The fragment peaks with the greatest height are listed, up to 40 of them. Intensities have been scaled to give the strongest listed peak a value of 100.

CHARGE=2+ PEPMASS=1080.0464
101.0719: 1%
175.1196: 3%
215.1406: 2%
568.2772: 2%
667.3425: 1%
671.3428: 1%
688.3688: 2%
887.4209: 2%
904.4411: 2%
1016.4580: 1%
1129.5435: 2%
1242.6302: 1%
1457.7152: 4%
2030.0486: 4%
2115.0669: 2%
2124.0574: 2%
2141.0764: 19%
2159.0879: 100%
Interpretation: ELQNTVSQLLESEGWNRR (0.60)
Precursor neutral mass: 2158.078 Da
Peak annotations:
mz,ion
101.0719,imm Q
175.1196,y1
215.1406,a2
568.2772,b5-H2O
667.3425,b6-H2O
671.3428,y5-NH3
688.3688,y5
887.4209,y7-NH3
904.4411,y7
1016.4580,y8-NH3
1129.5435,y9-NH3
1242.6302,y10-NH3
1457.7152,y12-NH3
2030.0486,y17
2159.0879,precursor

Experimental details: In terms of species, the sample is from Homo sapiens. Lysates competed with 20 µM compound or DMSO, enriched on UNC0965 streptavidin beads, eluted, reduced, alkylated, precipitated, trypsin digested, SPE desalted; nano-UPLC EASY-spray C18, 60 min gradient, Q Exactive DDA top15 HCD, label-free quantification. Experimental condition: strain: MCF7; material: whole cell lysate; extract: affinity pull-down on immobilised UNC0965 (biotinylated UNC0638). The digesting enzyme was trypsin. The instrument used was Q Exactive. The peak lists were processed by MaxQuant, which moves fragments of known charge to their 1+ m/z.